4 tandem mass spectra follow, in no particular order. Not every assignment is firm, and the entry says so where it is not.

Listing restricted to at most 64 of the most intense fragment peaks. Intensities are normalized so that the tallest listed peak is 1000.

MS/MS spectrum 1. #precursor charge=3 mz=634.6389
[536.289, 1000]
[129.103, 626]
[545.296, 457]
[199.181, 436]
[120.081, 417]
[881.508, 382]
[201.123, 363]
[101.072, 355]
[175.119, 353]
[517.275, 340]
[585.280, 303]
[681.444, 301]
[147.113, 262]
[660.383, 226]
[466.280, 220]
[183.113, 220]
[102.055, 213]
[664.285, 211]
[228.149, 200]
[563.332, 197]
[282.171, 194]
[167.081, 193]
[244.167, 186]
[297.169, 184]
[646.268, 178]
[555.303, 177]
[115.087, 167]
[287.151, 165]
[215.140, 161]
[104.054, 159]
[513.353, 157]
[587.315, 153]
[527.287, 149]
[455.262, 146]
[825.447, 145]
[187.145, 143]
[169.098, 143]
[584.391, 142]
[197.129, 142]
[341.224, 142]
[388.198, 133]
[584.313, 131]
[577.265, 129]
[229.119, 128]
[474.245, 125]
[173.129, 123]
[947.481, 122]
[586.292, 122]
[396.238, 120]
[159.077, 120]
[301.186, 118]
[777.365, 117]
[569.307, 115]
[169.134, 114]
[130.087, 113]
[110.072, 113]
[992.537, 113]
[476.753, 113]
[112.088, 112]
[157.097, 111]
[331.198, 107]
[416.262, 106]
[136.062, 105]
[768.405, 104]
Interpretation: RAS(+79.97)VTSIQMS(+79.97)PALRPK (85%) / RASVT(+79.97)SIQMS(+79.97)PALRPK (10%)
PTMs: phosphorylation on S3 and phosphorylation on S10
Source protein: Phosphorus acquisition-controlling protein (nuc-1, P20824)
Order not fixed by the main ion series: R1-A2, S3-S10, L13-R14
Fragment ions, taking the likeliest candidate:
[536.289, 1000] <none>
[129.103, 626] <y1-H2O>
[545.296, 457] <none>
[199.181, 436] <none>
[120.081, 417] <none>
[881.508, 382] <y8-H3PO4>
[201.123, 363] <none>
[101.072, 355] <imm(Q)>
[175.119, 353] <none>
[517.275, 340] <none>
[585.280, 303] <none>
[681.444, 301] <y6>
[147.113, 262] <y1>
[660.383, 226] <none>
[466.280, 220] <none>
[183.113, 220] <none>
[102.055, 213] <none>
[664.285, 211] <b6-H2O>
[228.149, 200] <b2>
[563.332, 197] <none>
[282.171, 194] <none>
[167.081, 193] <none>
[244.167, 186] <y2>
[297.169, 184] <b3-H3PO4>
[646.268, 178] <none>
[555.303, 177] <none>
[115.087, 167] <none>
[287.151, 165] <none>
[215.140, 161] <none>
[104.054, 159] <imm(M)>
[513.353, 157] <y4>
[587.315, 153] <none>
[527.287, 149] <none>
[455.262, 146] <none>
[825.447, 145] <none>
[187.145, 143] <none>
[169.098, 143] <none>
[584.391, 142] <y5>
[197.129, 142] <none>
[341.224, 142] <y6(2+)>
[388.198, 133] <none>
[584.313, 131] <b6-H3PO4>
[577.265, 129] <none>
[229.119, 128] <none>
[474.245, 125] <none>
[173.129, 123] <none>
[947.481, 122] <none>
[586.292, 122] <none>
[396.238, 120] <b4-H3PO4>
[159.077, 120] <none>
[301.186, 118] <none>
[777.365, 117] <b7-H2O>
[569.307, 115] <none>
[169.134, 114] <none>
[130.087, 113] <y1-NH3>
[110.072, 113] <none>
[992.537, 113] <none>
[476.753, 113] <none>
[112.088, 112] <imm(R-NH3)>
[157.097, 111] <none>
[331.198, 107] <none>
[416.262, 106] <none>
[136.062, 105] <none>
[768.405, 104] <none>

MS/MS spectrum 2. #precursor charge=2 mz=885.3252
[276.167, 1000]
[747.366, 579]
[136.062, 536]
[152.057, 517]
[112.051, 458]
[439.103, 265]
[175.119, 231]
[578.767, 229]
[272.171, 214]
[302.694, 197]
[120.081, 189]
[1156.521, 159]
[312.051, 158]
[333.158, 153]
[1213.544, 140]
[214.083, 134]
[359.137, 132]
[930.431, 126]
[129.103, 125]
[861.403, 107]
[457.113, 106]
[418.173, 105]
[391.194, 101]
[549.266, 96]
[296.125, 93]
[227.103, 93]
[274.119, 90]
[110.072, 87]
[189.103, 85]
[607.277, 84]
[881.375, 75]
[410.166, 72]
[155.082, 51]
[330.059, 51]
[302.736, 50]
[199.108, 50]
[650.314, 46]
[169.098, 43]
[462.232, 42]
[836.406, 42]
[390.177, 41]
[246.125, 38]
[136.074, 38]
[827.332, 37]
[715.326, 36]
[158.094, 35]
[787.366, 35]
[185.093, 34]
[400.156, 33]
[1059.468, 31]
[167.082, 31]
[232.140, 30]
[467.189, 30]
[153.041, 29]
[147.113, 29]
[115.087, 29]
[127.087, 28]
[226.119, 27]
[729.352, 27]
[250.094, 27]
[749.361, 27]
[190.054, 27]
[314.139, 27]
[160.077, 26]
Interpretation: SGS(+79.97)FGPES(+79.97)NPTSADTR (85%) / S(+79.97)GSFGPES(+79.97)NPTSADTR (15%)
PTMs: phosphorylation on S3 and phosphorylation on S8
Source protein: MAP kinase kinase (mek-1, Q7RYZ6)
Order not fixed by the main ion series: S1-S8
Fragment ions, taking the likeliest candidate:
[276.167, 1000] <y2>
[747.366, 579] <y7>
[136.062, 536] <none>
[152.057, 517] <none>
[112.051, 458] <none>
[439.103, 265] <none>
[175.119, 231] <y1>
[578.767, 229] <y11-H3PO4(2+)>
[272.171, 214] <none>
[302.694, 197] <none>
[120.081, 189] <imm(F)>
[1156.521, 159] <y11-H3PO4>
[312.051, 158] <none>
[333.158, 153] <none>
[1213.544, 140] <y12-H3PO4>
[214.083, 134] <b3-H3PO4>
[359.137, 132] <none>
[930.431, 126] <y9-H3PO4>
[129.103, 125] <none>
[861.403, 107] <y8>
[457.113, 106] <none>
[418.173, 105] <b5-H3PO4>
[391.194, 101] <y3>
[549.266, 96] <y5>
[296.125, 93] <none>
[227.103, 93] <int(PE)>
[274.119, 90] <none>
[110.072, 87] <none>
[189.103, 85] <none>
[607.277, 84] <y12-H3PO4(2+)>
[881.375, 75] <none>
[410.166, 72] <none>
[155.082, 51] <int(GP)>
[330.059, 51] <none>
[302.736, 50] <none>
[199.108, 50] <int(PT)>
[650.314, 46] <y6>
[169.098, 43] <none>
[462.232, 42] <y4>
[836.406, 42] <none>
[390.177, 41] <none>
[246.125, 38] <none>
[136.074, 38] <none>
[827.332, 37] <none>
[715.326, 36] <none>
[158.094, 35] <y1-NH3>
[787.366, 35] <none>
[185.093, 34] <none>
[400.156, 33] <none>
[1059.468, 31] <y10-H3PO4>
[167.082, 31] <none>
[232.140, 30] <none>
[467.189, 30] <none>
[153.041, 29] <none>
[147.113, 29] <none>
[115.087, 29] <none>
[127.087, 28] <int(GP-CO)>
[226.119, 27] <none>
[729.352, 27] <y7-H2O>
[250.094, 27] <none>
[749.361, 27] <none>
[190.054, 27] <none>
[314.139, 27] <none>
[160.077, 26] <none>

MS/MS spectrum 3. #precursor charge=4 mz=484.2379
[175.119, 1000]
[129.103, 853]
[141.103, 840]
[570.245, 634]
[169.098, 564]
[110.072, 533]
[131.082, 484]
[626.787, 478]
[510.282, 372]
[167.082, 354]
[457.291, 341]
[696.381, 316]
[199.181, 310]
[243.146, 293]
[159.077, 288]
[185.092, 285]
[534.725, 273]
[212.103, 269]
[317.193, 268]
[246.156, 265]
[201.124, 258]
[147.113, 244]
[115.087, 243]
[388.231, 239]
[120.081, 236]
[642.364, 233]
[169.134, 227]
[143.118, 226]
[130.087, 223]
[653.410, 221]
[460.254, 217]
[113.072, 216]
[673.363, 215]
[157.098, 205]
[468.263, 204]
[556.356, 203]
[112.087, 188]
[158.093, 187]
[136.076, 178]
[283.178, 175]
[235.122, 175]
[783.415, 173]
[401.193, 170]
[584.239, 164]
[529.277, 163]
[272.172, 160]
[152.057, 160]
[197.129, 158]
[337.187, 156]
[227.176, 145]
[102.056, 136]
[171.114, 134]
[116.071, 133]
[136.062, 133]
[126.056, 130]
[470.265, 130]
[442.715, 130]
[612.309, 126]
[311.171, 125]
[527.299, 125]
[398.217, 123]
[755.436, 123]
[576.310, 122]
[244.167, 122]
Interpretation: ASPAPPHS(+79.97)PTKSPNPAAAR (70%) / AS(+79.97)PAPPHSPTKSPNPAAAR (10%) / ASPAPPHSPT(+79.97)KSPNPAAAR (5%)
Source protein: Uncharacterized protein (NCU00241, Q7RZX0)
Fragment ions, taking the likeliest candidate:
[175.119, 1000] <y1>
[129.103, 853] <none>
[141.103, 840] <none>
[570.245, 634] <none>
[169.098, 564] <none>
[110.072, 533] <imm(H)>
[131.082, 484] <a2>
[626.787, 478] <none>
[510.282, 372] <none>
[167.082, 354] <none>
[457.291, 341] <none>
[696.381, 316] <y7>
[199.181, 310] <none>
[243.146, 293] <y5(2+)>
[159.077, 288] <b2>
[185.092, 285] <none>
[534.725, 273] <none>
[212.103, 269] <none>
[317.193, 268] <y3>
[246.156, 265] <y2>
[201.124, 258] <none>
[147.113, 244] <none>
[115.087, 243] <none>
[388.231, 239] <y4>
[120.081, 236] <none>
[642.364, 233] <none>
[169.134, 227] <none>
[143.118, 226] <none>
[130.087, 223] <none>
[653.410, 221] <none>
[460.254, 217] <none>
[113.072, 216] <none>
[673.363, 215] <none>
[157.098, 205] <none>
[468.263, 204] <y5-NH3>
[556.356, 203] <none>
[112.087, 188] <imm(R-NH3)>
[158.093, 187] <y1-NH3>
[136.076, 178] <none>
[283.178, 175] <none>
[235.122, 175] <none>
[783.415, 173] <y8>
[401.193, 170] <none>
[584.239, 164] <none>
[529.277, 163] <none>
[272.172, 160] <none>
[152.057, 160] <none>
[197.129, 158] <none>
[337.187, 156] <none>
[227.176, 145] <none>
[102.056, 136] <none>
[171.114, 134] <none>
[116.071, 133] <none>
[136.062, 133] <none>
[126.056, 130] <none>
[470.265, 130] <none>
[442.715, 130] <none>
[612.309, 126] <none>
[311.171, 125] <int(PAAA)>
[527.299, 125] <none>
[398.217, 123] <none>
[755.436, 123] <none>
[576.310, 122] <none>
[244.167, 122] <none>

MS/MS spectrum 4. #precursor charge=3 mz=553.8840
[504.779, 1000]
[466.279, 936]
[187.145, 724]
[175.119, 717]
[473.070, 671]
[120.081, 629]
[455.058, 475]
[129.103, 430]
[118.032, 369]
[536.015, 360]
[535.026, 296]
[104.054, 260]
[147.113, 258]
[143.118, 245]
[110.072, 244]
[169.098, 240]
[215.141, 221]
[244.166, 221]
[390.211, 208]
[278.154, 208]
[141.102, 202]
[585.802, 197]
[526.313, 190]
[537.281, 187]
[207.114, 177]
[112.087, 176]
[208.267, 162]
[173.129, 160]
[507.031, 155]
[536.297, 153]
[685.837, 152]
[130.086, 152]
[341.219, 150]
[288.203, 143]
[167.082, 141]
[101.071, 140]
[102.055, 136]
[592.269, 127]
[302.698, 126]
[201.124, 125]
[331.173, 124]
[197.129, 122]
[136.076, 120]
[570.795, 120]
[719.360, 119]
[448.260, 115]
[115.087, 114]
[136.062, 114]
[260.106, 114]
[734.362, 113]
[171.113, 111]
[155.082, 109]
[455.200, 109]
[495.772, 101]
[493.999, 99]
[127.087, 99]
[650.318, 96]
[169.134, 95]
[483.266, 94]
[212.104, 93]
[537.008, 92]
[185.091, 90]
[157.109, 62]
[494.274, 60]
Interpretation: LSSFAS(+79.97)DDS(+79.97)AAAVMK (45%) / LSS(+79.97)FASDDS(+79.97)AAAVMK (25%) / LSS(+79.97)FAS(+79.97)DDSAAAVMK (15%)
Source protein: Mannose-1-phosphate guanyltransferase (NCU02414, Q7S4E5)
Fragment ions, taking the likeliest candidate:
[504.779, 1000] <none>
[466.279, 936] <none>
[187.145, 724] <none>
[175.119, 717] <none>
[473.070, 671] <none>
[120.081, 629] <imm(F)>
[455.058, 475] <none>
[129.103, 430] <y1-H2O>
[118.032, 369] <none>
[536.015, 360] <none>
[535.026, 296] <none>
[104.054, 260] <imm(M)>
[147.113, 258] <y1>
[143.118, 245] <none>
[110.072, 244] <none>
[169.098, 240] <none>
[215.141, 221] <none>
[244.166, 221] <none>
[390.211, 208] <none>
[278.154, 208] <y2>
[141.102, 202] <none>
[585.802, 197] <none>
[526.313, 190] <none>
[537.281, 187] <none>
[207.114, 177] <none>
[112.087, 176] <none>
[208.267, 162] <none>
[173.129, 160] <a2>
[507.031, 155] <none>
[536.297, 153] <none>
[685.837, 152] <none>
[130.086, 152] <y1-NH3>
[341.219, 150] <none>
[288.203, 143] <none>
[167.082, 141] <none>
[101.071, 140] <none>
[102.055, 136] <none>
[592.269, 127] <none>
[302.698, 126] <none>
[201.124, 125] <b2>
[331.173, 124] <none>
[197.129, 122] <none>
[136.076, 120] <none>
[570.795, 120] <none>
[719.360, 119] <none>
[448.260, 115] <y4>
[115.087, 114] <none>
[136.062, 114] <none>
[260.106, 114] <none>
[734.362, 113] <none>
[171.113, 111] <none>
[155.082, 109] <none>
[455.200, 109] <none>
[495.772, 101] <none>
[493.999, 99] <none>
[127.087, 99] <none>
[650.318, 96] <none>
[169.134, 95] <none>
[483.266, 94] <none>
[212.104, 93] <none>
[537.008, 92] <none>
[185.091, 90] <none>
[157.109, 62] <none>
[494.274, 60] <none>

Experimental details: The sample was taken from Neurospora crassa. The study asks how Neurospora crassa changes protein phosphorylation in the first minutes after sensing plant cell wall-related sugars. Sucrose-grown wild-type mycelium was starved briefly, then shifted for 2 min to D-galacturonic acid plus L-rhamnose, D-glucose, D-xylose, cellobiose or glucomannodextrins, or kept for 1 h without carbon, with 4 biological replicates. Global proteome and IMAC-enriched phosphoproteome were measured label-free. The digesting enzyme was trypsin. The spectra were recorded on Q Exactive.